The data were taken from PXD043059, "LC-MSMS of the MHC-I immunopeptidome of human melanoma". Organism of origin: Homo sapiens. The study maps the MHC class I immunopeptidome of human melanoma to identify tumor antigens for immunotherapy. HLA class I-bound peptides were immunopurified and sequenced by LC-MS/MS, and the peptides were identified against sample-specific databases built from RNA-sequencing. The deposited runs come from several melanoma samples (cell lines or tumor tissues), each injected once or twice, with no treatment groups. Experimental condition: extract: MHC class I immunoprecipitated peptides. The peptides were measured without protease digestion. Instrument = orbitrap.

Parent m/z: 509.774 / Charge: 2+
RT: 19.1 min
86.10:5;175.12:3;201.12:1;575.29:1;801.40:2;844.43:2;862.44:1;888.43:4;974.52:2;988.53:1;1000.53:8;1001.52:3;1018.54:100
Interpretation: ISSRNTGQR, 0.90
Modified residues: none
Chemical formula: C39H71N17O15
Calculated mass: 1017.5316 Da
Stretches of unproven order: I1-S2, S3-R4, N5-Q8
Annotation:
86.10:5 <imm(L/I)>;175.12:3 <y1>;201.12:1 <b2>;575.29:1 <y5>;801.40:2 <y7-NH3>;844.43:2 <b8>;862.44:1 <unknown>;888.43:4 <y8-NH3>;974.52:2 <unknown>;988.53:1 <unknown>;1000.53:8 <unknown>;1001.52:3 <unknown>;1018.54:100 <precursor>